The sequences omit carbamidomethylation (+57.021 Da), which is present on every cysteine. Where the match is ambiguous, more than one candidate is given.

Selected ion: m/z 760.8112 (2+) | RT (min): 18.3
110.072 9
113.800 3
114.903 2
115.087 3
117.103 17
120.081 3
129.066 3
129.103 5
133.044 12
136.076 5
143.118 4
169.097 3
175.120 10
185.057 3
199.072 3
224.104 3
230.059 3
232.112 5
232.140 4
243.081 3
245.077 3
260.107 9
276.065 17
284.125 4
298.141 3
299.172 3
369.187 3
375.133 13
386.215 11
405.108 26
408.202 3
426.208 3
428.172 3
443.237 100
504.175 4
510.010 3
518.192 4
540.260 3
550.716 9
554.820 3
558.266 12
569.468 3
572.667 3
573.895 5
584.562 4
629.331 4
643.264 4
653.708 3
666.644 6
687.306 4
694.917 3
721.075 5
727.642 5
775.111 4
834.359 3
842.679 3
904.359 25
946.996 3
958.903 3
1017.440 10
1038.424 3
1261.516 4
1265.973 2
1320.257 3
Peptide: VCDELGCEN(+0.98)GPGGR, confident
Chemical formula: C58H93N19O25S2
Calculated monoisotopic mass: 1519.6031 Da
Error: +3.1 ppm
Bonds covered: 10 of 13
From protein: ATP-dependent RNA helicase DHX29 (DHX29, Q7Z478)
Measured neutral mass: 1519.608 Da
Peak annotations:
110.072 9 none
113.800 3 none
114.903 2 none
115.087 3 none
117.103 17 none
120.081 3 none
129.066 3 none
129.103 5 none
133.044 12 C(cam) immonium
136.076 5 none
143.118 4 none
169.097 3 none
175.120 10 y1
185.057 3 none
199.072 3 none
224.104 3 none
230.059 3 none
232.112 5 a2
232.140 4 y2
243.081 3 none
245.077 3 int(DE)
260.107 9 b2
276.065 17 int(CD)
284.125 4 none
298.141 3 none
299.172 3 none
369.187 3 y4-17
375.133 13 b3
386.215 11 y4
405.108 26 int(CDE)
408.202 3 none
426.208 3 y5-17
428.172 3 none
443.237 100 y5
504.175 4 b4
510.010 3 none
518.192 4 int(CDEL)
540.260 3 none
550.716 9 none
554.820 3 none
558.266 12 y6
569.468 3 none
572.667 3 none
573.895 5 none
584.562 4 none
629.331 4 none
643.264 4 none
653.708 3 none
666.644 6 none
687.306 4 y7
694.917 3 none
721.075 5 none
727.642 5 none
775.111 4 none
834.359 3 none
842.679 3 none
904.359 25 y9
946.996 3 none
958.903 3 none
1017.440 10 y10
1038.424 3 none
1261.516 4 y12
1265.973 2 none
1320.257 3 none

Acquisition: This one is from Homo sapiens. Cleaved with trypsin. Fragmentation was carried out by HCD.